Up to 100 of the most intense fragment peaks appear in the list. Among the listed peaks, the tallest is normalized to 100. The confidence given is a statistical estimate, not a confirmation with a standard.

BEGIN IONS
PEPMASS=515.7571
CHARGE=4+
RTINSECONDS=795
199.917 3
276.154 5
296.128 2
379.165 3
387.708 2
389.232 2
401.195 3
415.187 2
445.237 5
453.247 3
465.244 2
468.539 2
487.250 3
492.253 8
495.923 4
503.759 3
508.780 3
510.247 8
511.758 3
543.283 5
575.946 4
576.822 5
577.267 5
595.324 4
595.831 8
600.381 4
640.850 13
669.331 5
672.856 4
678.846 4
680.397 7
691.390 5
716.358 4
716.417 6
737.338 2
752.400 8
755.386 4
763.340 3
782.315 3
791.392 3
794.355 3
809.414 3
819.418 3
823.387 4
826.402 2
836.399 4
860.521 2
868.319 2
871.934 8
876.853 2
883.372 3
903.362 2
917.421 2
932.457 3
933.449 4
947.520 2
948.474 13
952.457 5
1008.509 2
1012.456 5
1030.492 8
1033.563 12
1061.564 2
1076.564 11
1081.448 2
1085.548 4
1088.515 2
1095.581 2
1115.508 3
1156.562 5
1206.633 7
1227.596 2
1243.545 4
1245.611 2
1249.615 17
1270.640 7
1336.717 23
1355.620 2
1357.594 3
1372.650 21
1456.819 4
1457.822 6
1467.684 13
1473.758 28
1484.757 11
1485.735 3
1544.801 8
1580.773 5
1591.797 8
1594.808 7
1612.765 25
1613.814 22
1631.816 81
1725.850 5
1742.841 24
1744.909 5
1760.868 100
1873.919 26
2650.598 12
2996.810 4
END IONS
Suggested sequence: ADIESAHIEREEYKLKE (very strong)
Mods: none; Elemental formula: C89H142N24O32; Monoisotopic mass: 2059.0222 Da; Intensity explained: 49%; Cleavages seen: 10 of 16; From protein: Ras/Rap GTPase-activating protein SynGAP (Syngap1, Q9QUH6); Protein positions: 1166-1182; Protein's organism: Rattus norvegicus
Fragment annotation: 1760.87 is y14; 1631.82 is y13; 1473.76 is y11; 1873.92 is y15; 1742.84 is y14-H2O; 1336.72 is y10; 1613.81 is y13-H2O; 948.47 is b16-NH3++; 1076.56 is y8-H2O; 1544.80 is y12; 871.93 is y14-H2O++; 680.40 is y5; 1206.63 is y9-NH3; 276.15 is y2; 836.40 is b14++; 819.42 is b8-H2O; 763.34 is b13-H2O++; 809.41 is y6; 401.20 is int(IESA); 415.19 is int(ERE); 389.23 is y3; 296.13 is int(SAH)

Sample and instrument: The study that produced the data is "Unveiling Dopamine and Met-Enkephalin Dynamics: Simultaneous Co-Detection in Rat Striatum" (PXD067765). Organism: Rattus norvegicus. Experimental condition: material: striatal slice releasate; extract: C18 microbead capture. Take into account that no protease digestion was applied to these peptides. The peptides were measured on timsTOF Pro 2.